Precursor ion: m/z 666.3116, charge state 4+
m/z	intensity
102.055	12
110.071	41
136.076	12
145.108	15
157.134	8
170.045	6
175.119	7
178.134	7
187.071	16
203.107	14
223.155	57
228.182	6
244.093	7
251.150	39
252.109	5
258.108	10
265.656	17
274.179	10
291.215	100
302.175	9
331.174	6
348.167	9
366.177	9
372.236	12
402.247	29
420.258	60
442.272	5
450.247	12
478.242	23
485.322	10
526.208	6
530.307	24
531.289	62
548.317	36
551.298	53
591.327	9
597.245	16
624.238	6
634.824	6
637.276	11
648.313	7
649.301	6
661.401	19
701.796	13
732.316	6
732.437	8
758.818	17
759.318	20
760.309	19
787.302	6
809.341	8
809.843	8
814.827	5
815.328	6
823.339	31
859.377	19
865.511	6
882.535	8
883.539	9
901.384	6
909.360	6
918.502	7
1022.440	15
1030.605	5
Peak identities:
291.215,y1 +K[+144.1021]
420.258,y2 +E
548.317,y3 +Q
661.401,y4 +I
732.437,y5 +A
918.502,y7 +GE
251.150,b2 +HI
366.177,b3 +D
526.208,b4 +C[+57.0215]
597.245,b5 +A
760.309,b6 +Y
859.377,b7 +V
1022.440,b8 +Y
637.276,b10++ +HN
701.796,b11++ +E
758.818,b12++ +N
823.339,b13++ +E
901.384,b15++ +VG
402.247,y2-H2O
530.307,y3-H2O
531.289,y3-NH3
265.656,y3-H2O++
348.167,b3-H2O
814.827,b13-NH3++
223.155,a2
732.316,a6
187.071,GE internal
244.093,NE internal
252.109,HN internal
258.108,QE internal
102.055,imm E
110.071,imm H
136.076,imm Y
145.108,tag ion
759.318,b12++ M+1
815.328,b13-NH3++ M+1
Shortlist: {"HIDC[+57.0215]AYVYHNENEVGEAIQEK[+144.1021]": "99%"}
Calculated monoisotopic mass: 2661.2251 Da
Matched intensity: 74%
Cleavages seen: 18 of 20
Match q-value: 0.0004
Residues the ladder does not order: H1-I2, H9-N10

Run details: The sample was sourced from Mus musculus. Conditions of this sample: material: sperm; itraq mix: Cmtm4 knockout and wild type. The proteins underwent trypsin digestion. The instrument in this experiment was Q Exactive.